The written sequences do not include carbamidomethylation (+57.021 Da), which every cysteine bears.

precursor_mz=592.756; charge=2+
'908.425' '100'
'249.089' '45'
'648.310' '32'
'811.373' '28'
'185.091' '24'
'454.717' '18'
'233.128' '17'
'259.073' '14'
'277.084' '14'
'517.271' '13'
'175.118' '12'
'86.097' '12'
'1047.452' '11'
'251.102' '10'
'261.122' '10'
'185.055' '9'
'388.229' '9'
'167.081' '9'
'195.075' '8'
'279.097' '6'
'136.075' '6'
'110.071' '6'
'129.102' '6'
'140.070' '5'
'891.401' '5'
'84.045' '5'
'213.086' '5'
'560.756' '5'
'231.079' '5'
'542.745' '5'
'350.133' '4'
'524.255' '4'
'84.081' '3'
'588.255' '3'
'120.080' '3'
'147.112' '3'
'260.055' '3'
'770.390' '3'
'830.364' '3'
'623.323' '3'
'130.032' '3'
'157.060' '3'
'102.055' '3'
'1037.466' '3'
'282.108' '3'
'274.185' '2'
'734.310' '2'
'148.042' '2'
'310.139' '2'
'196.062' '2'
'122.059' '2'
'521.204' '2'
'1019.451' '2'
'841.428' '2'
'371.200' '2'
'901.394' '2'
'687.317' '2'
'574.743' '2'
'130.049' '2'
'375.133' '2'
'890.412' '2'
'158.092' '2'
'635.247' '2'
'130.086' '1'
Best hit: M(ox)EPYMENVR
Confidence in the match: very strong
Not ruled out: none found
Modified residues: oxidation on M1 | Formula: C49H77N13O17S2 | Matched intensity: 68% | Cleavages seen: 8 of 8 | Protein's organism: Danio rerio | Neutral mass: 1183.497 Da
Labelled peaks:
- 908.43: y7
- 249.09: a2
- 648.31: y5
- 811.37: y6
- 454.72: y7²⁺
- 233.13: internal-PY-CO
- 259.07: b2-H2O
- 277.08: b2
- 517.27: y4
- 175.12: y1
- 261.12: internal-PY
- 388.23: y3
- 136.08: immonium Y
- 891.40: y7-NH3
- 84.05: immonium E-H2O
- 213.09: b2-CH4SO
- 560.76: p-CH4SO²⁺
- 102.06: immonium E
- 1037.47: y8
- 274.19: y2
- 734.31: internal-PYMENV
- 310.14: b3-CH4SO
- 521.20: internal-EPYM
- 1019.45: y8-H2O
- 371.20: y3-NH3
- 375.13: internal-MEN
- 890.41: y7-H2O
- 158.09: y1-NH3
- 635.25: internal-PYMEN

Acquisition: Species sampled: Danio rerio. The sample: material: whole brain homogenate. Proteins were proteolysed with trypsin. The experiment used Q Exactive as its mass spectrometer.